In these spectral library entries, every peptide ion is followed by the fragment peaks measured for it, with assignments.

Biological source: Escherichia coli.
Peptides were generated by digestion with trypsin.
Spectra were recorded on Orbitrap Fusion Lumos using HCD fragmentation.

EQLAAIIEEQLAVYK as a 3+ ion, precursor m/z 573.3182
178.285	145	?
178.290	208	?
185.129	85	internal LA
188.144	80	?
201.124	113	?
215.140	137	internal IE-CO
229.119	99	?
240.099	236	b2-H2O
241.083	102	b2-NH3
243.135	317	internal IE
244.130	92	?
256.166	127	internal LAA
258.109	155	b2
259.093	84	internal EE
296.198	92	?
310.177	512	y2
312.156	92	?
314.154	114	?
330.167	87	?
332.165	129	?
353.183	352	b3-H2O
356.219	100	internal IIE
357.215	81	?
367.199	77	?
369.142	129	?
369.251	103	internal LAAI
370.222	151	?
371.194	109	b3
372.178	75	internal IEE
409.246	423	y3
424.221	381	b4-H2O
427.199	99	?
442.231	121	b4
443.198	268	?
445.194	185	?
461.184	496	?
461.208	361	?
480.284	527	y4
495.258	443	b5-H2O
506.205	131	?
513.269	472	b5
529.247	400	?
546.298	106	?
546.802	193	y9 2+
555.279	210	?
556.281	295	?
564.272	90	?
593.368	442	y5
598.358	136	a6
608.343	240	b6-H2O
619.836	115	?
626.353	999	b6
630.895	243	?
655.355	129	?
705.397	90	?
721.427	432	y6
739.438	266	b7
745.941	150	?
850.470	808	y7
868.481	144	b8
961.502	218	y8-H2O
979.513	944	y8
1092.597	143	y9
1125.582	84	b10
Assignment confidence: 99%